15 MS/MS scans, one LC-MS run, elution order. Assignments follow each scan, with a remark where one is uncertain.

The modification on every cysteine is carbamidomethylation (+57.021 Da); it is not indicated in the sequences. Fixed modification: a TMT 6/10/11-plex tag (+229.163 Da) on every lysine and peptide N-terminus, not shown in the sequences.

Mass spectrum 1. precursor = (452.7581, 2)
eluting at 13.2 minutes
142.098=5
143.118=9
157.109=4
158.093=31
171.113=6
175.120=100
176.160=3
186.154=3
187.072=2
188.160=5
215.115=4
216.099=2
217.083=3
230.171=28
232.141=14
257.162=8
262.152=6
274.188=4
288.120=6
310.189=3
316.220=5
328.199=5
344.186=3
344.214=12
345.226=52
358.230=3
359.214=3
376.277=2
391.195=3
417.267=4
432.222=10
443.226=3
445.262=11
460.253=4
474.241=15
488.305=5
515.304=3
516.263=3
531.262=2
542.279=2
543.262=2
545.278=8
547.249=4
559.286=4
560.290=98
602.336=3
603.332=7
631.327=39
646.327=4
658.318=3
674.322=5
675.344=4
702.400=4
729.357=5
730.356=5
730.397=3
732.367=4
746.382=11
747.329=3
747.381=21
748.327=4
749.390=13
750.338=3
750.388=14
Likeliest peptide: not identified

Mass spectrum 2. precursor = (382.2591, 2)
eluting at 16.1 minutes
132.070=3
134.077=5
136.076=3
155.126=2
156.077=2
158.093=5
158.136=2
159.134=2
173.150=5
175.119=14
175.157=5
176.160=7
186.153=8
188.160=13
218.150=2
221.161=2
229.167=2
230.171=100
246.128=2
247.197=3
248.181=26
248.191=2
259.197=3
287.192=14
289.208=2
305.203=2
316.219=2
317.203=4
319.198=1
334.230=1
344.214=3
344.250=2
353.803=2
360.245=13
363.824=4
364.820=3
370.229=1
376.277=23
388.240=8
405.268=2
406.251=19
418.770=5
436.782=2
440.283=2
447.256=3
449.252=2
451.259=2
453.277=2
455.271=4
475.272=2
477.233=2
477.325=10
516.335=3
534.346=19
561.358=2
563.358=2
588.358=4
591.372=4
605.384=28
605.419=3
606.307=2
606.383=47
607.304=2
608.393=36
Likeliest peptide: unassigned

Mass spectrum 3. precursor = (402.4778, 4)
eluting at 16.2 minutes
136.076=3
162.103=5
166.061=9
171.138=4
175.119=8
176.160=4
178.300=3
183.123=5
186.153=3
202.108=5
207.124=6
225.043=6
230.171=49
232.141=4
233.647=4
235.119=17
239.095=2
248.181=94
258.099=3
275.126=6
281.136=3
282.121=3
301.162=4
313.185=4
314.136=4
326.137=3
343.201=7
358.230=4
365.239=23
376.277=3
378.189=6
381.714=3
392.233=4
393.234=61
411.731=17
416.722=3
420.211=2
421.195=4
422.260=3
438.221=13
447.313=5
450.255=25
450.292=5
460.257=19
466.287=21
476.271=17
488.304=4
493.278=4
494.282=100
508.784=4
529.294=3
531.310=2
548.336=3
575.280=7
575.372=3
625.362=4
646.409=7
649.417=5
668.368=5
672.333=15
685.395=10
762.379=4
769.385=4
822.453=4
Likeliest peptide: no reliable match

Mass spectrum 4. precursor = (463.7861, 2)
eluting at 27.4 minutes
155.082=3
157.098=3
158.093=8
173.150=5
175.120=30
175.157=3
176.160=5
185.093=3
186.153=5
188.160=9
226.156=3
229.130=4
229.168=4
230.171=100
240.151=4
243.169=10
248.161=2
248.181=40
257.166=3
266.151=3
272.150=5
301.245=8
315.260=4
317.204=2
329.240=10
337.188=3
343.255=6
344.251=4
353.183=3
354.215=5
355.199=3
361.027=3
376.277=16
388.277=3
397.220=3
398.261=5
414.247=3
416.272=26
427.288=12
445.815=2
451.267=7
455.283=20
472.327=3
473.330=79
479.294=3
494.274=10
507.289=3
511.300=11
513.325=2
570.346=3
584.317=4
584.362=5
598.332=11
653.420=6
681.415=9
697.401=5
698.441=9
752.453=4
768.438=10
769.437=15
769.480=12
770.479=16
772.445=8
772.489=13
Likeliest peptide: VSPPAAR (moderate)
Peak annotations: 158.093 (y1-NH3), 175.120 (y1), 229.130 (y2-NH3), 230.171 (whole tag), 266.151 (int(PPA)), 301.245 (a1), 329.240 (b1), 337.188 (int(PPAA)), 353.183 (int(SPPA)), 388.277 (a2), 397.220 (y4-NH3), 398.261 (b2-H2O), 414.247 (y4), 416.272 (b2), 494.274 (y5-NH3), 511.300 (y5), 513.325 (b3), 598.332 (y6), 653.420 (a5), 681.415 (b5), 752.453 (b6)

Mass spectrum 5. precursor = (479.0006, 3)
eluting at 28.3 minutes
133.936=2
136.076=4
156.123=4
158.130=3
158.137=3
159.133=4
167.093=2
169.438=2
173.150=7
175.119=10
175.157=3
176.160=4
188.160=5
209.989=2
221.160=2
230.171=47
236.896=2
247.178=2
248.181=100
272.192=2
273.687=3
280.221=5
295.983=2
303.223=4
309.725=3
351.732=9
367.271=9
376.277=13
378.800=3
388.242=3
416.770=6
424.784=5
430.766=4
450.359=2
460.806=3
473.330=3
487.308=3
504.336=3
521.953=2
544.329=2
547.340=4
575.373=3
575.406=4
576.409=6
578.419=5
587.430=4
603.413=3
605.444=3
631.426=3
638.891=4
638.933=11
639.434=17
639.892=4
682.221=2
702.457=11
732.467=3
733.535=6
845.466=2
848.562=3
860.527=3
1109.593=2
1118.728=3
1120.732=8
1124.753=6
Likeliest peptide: no peptide assigned

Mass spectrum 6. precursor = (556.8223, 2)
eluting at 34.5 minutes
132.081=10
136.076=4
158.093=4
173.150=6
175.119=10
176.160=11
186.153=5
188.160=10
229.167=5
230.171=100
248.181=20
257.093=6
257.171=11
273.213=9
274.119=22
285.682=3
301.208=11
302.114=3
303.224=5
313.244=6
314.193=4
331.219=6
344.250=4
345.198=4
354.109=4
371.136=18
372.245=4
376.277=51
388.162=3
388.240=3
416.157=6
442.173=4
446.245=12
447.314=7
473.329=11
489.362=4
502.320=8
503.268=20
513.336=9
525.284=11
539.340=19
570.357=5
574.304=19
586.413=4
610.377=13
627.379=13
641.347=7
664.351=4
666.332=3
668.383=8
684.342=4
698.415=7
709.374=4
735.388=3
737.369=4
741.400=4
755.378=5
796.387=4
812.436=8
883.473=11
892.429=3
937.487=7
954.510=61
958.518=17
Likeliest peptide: not identified

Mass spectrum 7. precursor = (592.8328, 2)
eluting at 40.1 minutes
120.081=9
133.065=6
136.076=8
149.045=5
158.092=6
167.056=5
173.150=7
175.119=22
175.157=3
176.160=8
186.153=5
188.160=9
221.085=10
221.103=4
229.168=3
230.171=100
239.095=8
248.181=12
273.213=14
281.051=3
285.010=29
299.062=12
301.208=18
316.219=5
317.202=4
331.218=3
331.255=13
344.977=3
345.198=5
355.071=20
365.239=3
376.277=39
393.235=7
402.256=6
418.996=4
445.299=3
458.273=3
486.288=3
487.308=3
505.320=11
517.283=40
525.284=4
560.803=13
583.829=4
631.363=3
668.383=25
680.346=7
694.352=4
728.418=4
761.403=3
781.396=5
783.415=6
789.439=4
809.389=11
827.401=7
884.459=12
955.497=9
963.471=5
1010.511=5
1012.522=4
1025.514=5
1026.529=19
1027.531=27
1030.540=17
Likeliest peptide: no peptide assigned

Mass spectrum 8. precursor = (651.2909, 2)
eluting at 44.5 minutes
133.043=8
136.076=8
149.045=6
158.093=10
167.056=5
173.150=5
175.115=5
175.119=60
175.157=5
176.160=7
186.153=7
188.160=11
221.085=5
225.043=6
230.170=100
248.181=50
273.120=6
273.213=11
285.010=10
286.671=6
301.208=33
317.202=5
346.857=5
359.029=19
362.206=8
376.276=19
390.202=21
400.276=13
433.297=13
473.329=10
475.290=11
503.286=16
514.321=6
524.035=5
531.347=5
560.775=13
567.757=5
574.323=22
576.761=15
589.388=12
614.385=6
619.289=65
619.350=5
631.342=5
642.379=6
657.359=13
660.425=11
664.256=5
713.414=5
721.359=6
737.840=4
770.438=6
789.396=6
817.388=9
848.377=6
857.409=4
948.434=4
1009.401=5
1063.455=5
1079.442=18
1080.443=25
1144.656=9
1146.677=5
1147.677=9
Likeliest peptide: CIAM[Oxidation]CMDR (moderate)
Peak annotations: 133.043 (C(cam) immonium), 158.093 (y1-NH3), 175.119 (y1), 230.170 (whole tag), 273.120 (y2-NH3), 362.206 (a1), 390.202 (b1), 475.290 (a2), 503.286 (b2), 574.323 (b3), 619.289 (parent-CH4SO++), 657.359 (b4-CH4SO), 664.256 (y5-CH4SO), 721.359 (b4), 817.388 (b5-CH4SO), 848.377 (y7-CH4SO), 948.434 (b6-CH4SO), 1063.455 (b7-CH4SO)

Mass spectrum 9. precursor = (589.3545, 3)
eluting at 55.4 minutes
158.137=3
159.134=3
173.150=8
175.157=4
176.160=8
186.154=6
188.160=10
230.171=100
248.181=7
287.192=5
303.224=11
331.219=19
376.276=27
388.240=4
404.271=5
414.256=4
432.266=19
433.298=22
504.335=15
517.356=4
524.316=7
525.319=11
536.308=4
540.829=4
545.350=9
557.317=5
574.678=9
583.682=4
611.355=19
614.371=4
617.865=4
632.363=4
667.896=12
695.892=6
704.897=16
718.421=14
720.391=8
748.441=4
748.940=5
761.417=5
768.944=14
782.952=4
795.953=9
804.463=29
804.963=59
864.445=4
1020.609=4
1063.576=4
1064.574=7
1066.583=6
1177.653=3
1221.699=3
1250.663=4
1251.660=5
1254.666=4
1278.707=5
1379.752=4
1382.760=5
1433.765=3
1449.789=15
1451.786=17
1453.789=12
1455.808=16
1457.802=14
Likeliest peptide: unassigned

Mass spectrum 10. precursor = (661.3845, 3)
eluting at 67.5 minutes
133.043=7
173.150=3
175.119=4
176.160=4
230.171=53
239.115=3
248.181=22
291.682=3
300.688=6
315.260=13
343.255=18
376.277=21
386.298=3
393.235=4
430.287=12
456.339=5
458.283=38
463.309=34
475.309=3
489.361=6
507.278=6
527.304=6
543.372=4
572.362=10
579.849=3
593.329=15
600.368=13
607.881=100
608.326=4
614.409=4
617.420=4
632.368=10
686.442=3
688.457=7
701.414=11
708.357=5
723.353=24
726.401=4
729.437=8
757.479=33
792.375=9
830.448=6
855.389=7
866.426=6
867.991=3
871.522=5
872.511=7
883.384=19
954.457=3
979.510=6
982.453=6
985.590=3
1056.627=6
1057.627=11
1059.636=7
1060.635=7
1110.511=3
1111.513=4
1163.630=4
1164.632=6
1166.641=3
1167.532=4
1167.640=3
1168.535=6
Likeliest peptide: no confident match
Several fragments fit a peptide of similar m/z: YNTDCVQGLTHSK [z=3] - 376.277 (y1), 463.309 (y2), 507.278 (b2), 600.368 (y3), 608.326 (b3), 701.414 (y4), 723.353 (b4), 871.522 (y6), 883.384 (b5), 982.453 (b6), 1110.511 (b7), 1167.532 (b8)

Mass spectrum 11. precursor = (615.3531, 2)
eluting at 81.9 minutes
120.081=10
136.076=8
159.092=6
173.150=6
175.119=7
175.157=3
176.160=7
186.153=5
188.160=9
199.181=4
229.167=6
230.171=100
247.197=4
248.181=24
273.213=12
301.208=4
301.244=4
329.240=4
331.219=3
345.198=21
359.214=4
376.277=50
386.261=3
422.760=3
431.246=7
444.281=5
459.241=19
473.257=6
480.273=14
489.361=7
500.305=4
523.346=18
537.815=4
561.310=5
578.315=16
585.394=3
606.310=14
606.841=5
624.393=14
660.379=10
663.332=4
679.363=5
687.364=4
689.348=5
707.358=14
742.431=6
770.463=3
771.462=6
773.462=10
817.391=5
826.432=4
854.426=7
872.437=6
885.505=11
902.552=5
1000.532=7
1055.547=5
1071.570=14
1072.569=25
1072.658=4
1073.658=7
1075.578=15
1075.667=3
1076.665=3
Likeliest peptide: GGSFEFK (weak)
Peak annotations: 120.081 (F immonium), 230.171 (whole tag), 376.277 (y1), 431.246 (b3), 523.346 (y2), 578.315 (b4), 606.841 (parent-NH3++), 679.363 (a5), 689.348 (b5-H2O), 707.358 (b5), 826.432 (a6), 854.426 (b6)

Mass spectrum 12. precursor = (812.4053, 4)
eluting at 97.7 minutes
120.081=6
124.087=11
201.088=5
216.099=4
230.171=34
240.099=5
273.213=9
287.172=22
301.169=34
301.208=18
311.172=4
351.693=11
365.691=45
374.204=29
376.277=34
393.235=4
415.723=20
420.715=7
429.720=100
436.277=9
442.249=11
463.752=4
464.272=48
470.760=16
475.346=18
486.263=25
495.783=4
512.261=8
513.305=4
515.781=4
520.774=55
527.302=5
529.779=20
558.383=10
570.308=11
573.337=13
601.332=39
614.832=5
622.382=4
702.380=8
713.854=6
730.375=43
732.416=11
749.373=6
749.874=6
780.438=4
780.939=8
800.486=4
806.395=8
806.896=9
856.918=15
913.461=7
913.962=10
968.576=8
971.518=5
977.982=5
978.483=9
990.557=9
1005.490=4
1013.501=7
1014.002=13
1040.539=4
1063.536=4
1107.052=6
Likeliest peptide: unassigned

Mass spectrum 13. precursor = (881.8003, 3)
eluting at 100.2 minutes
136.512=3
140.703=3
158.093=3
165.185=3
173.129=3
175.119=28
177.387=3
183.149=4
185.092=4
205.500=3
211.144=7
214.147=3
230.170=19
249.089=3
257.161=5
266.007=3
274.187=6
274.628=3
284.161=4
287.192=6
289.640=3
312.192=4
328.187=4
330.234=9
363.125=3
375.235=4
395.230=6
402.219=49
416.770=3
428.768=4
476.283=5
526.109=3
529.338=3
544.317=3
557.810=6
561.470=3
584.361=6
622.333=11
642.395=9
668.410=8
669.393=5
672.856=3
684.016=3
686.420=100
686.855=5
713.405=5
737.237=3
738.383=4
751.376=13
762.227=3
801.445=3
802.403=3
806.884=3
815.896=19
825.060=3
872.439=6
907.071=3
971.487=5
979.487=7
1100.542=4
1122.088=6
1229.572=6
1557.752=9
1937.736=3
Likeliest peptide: no confident match

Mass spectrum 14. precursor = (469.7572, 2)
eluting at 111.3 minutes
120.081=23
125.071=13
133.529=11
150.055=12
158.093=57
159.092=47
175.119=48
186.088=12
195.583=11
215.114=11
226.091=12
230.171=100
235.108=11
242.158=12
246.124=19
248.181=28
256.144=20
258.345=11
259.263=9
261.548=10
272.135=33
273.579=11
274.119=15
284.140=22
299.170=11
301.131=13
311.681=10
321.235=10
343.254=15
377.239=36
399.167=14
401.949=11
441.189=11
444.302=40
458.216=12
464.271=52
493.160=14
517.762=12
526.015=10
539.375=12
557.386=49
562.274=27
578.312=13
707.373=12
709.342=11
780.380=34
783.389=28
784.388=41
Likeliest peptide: no peptide assigned

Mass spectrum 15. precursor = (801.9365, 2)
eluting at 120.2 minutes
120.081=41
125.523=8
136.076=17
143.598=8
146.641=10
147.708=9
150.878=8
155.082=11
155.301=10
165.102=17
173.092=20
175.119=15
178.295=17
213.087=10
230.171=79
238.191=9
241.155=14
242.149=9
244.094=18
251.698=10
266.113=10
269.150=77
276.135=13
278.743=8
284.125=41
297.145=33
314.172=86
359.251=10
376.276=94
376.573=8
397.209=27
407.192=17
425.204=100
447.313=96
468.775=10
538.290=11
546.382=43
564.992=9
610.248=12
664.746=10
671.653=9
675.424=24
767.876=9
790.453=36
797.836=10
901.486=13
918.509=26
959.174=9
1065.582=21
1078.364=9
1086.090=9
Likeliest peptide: no peptide assigned

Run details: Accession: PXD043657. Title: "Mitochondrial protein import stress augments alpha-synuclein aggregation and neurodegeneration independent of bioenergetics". Source organism: Mus musculus. Triton X-100 insoluble spinal cord fraction, EasyPep trypsin/Lys-C digestion, TMT labelling, pooled, high-pH reversed-phase fractionation into 8 fractions, 135 min nanoLC gradient, Orbitrap Fusion Lumos, MS2 at 50k resolution. Recorded for this sample: material: spinal cord, Triton X-100 insoluble fraction; extract: 0.5% Triton X-100 insoluble fraction. Enzyme used for proteolysis: trypsin. Acquisition was done on Orbitrap Fusion Lumos.